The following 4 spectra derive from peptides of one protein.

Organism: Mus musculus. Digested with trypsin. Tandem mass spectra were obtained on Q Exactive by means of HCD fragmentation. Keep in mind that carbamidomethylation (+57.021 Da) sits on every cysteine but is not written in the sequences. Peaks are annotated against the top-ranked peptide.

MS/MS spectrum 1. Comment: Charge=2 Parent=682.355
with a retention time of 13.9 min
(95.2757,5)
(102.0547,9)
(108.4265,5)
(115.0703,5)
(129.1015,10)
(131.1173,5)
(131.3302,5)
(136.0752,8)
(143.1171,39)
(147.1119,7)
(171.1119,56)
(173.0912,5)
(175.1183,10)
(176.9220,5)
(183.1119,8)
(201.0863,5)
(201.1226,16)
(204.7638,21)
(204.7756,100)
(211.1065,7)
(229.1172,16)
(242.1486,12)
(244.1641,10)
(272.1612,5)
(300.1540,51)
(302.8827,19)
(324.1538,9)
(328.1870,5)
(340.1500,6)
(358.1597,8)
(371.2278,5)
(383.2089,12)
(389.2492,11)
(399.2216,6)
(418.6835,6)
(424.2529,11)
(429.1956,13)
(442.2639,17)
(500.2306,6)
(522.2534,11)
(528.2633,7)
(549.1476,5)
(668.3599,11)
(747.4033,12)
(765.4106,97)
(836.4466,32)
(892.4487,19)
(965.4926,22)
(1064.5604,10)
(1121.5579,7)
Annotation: 102.0547 (immonium E) | 129.1015 (y_1-H2O+) | 143.1171 (a_2+) | 147.1119 (y_1+) | 171.1119 (b_2+) | 173.0912 (int EA-CO) | 201.0863 (int EA) | 201.1226 (int VE-CO) | 211.1065 (int VE-H2O) | 229.1172 (int VE) | 244.1641 (y_2+) | 272.1612 (a_3+) | 300.1540 (b_3+) | 324.1538 (int PPE) | 328.1870 (y_3-NH3+) | 340.1500 (int EVE-H2O) | 358.1597 (int EVE) | 371.2278 (a_4+) | 383.2089 (y_7++) | 399.2216 (b_4+) | 424.2529 (y_4-H2O+) | 429.1956 (int EVEA) | 442.2639 (y_4+) | 522.2534 (int PPEPT) | 528.2633 (b_5+) | 668.3599 (y_6+) | 747.4033 (y_7-H2O+) | 765.4106 (y_7+) | 836.4466 (y_8+) | 965.4926 (y_9+) | 1064.5604 (y_10+)
Proposed sequence: AVEVEAPPEPTPK
Assignment confidence: 99%
Close rivals: none in contention

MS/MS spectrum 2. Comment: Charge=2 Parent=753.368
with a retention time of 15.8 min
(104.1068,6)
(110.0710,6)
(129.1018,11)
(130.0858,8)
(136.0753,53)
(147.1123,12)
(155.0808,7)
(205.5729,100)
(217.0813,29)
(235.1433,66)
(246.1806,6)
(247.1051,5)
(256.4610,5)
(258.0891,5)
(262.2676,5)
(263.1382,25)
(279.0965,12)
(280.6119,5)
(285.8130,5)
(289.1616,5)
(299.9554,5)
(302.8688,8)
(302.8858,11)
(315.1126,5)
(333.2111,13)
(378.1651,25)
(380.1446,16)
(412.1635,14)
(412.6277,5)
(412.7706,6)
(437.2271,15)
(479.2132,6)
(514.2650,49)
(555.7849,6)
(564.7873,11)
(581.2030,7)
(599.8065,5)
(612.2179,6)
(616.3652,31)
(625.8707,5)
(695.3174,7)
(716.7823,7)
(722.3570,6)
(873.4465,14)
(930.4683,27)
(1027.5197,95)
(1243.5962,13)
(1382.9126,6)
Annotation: 129.1018 (y_1-H2O+) | 130.0858 (y_1-NH3+) | 136.0753 (immonium Y) | 147.1123 (y_1+) | 155.0808 (int PG) | 217.0813 (int DT) | 235.1433 (a_2+) | 246.1806 (y_2+) | 258.0891 (int PC) | 263.1382 (b_2+) | 279.0965 (int YD) | 315.1126 (int GPC) | 333.2111 (y_3+) | 378.1651 (b_3+) | 380.1446 (int YDT) | 412.1635 (int PGPC) | 437.2271 (y_8++) | 479.2132 (b_4+) | 514.2650 (y_10++) | 555.7849 (y_11-H2O++) | 564.7873 (y_11++) | 616.3652 (y_6+) | 695.3174 (y_13-NH3++) | 873.4465 (y_8+) | 930.4683 (y_9+) | 1027.5197 (y_10+) | 1243.5962 (y_12+)
Proposed sequence: VYDTPGPCPSVSVK
Assignment confidence: 99%
Close rivals: none in contention

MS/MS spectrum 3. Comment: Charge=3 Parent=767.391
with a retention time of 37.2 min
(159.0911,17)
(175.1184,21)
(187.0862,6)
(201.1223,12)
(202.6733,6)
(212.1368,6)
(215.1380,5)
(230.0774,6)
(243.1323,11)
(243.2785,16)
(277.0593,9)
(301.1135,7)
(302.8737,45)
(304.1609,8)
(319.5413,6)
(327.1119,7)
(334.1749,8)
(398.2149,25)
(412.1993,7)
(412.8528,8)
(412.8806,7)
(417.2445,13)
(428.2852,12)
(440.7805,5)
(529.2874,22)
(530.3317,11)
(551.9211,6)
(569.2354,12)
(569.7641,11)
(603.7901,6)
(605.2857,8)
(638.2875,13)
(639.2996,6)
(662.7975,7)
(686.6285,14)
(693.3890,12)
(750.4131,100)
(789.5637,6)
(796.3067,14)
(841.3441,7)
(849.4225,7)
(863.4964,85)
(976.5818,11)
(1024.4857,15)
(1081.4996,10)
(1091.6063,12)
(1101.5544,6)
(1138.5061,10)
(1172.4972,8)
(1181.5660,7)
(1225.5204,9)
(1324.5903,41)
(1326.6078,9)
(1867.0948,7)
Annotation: 159.0911 (immonium W) | 175.1184 (y_1+) | 215.1380 (int LE-CO) | 230.0774 (int DGG) | 243.1323 (int LE) | 301.1135 (int DGGA) | 304.1609 (y_2+) | 334.1749 (int LGY) | 417.2445 (y_3+) | 529.2874 (b_4+) | 530.3317 (y_4+) | 569.7641 (b_11++) | 605.2857 (b_12++) | 662.7975 (b_13++) | 693.3890 (y_5+) | 750.4131 (y_6+) | 863.4964 (y_7+) | 976.5818 (y_8+) | 1024.4857 (b_9+) | 1081.4996 (b_10+) | 1091.6063 (y_9+) | 1324.5903 (b_13+)
Proposed sequence: VSWRPPADDGGADILGYILER
Assignment confidence: 99%
Close rivals: none in contention

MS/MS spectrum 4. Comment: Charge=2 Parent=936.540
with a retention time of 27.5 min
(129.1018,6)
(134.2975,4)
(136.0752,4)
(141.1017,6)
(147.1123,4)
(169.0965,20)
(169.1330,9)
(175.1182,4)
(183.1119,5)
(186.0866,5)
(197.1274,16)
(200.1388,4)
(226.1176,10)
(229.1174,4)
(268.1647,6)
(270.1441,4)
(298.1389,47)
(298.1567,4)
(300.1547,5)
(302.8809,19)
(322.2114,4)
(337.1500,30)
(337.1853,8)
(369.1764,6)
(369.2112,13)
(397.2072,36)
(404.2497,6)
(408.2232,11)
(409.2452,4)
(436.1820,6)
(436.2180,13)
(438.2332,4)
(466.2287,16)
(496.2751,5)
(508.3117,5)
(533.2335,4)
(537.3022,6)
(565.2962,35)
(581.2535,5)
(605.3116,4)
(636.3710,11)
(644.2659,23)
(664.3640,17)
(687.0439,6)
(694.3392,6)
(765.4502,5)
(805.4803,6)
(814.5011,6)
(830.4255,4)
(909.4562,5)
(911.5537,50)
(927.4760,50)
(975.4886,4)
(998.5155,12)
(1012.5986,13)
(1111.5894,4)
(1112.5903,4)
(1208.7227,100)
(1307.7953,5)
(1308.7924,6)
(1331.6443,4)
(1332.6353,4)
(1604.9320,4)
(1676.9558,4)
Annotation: 129.1018 (y_1-H2O+) | 147.1123 (y_1+) | 169.1330 (a_2+) | 197.1274 (b_2+) | 268.1647 (b_3+) | 298.1389 (int PAE) | 300.1547 (int AEV) | 337.1853 (int PAPA) | 369.1764 (int APAE) | 397.2072 (int PAEV) | 404.2497 (y_4+) | 409.2452 (int PPTL) | 466.2287 (int PAPAE) | 508.3117 (int PPTLV) | 537.3022 (a_6+) | 565.2962 (b_6+) | 636.3710 (a_7+) | 664.3640 (b_7+) | 814.5011 (y_8+) | 911.5537 (y_9+) | 1012.5986 (y_10+) | 1208.7227 (y_12+) | 1307.7953 (y_13+) | 1308.7924 (y_13+ isotope) | 1604.9320 (y_16+)
Proposed sequence: VPAPAEVPVTPPTLVSGLK
Assignment confidence: 99%
Close rivals: none in contention

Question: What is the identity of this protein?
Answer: Titin (Ttn, A2ASS6).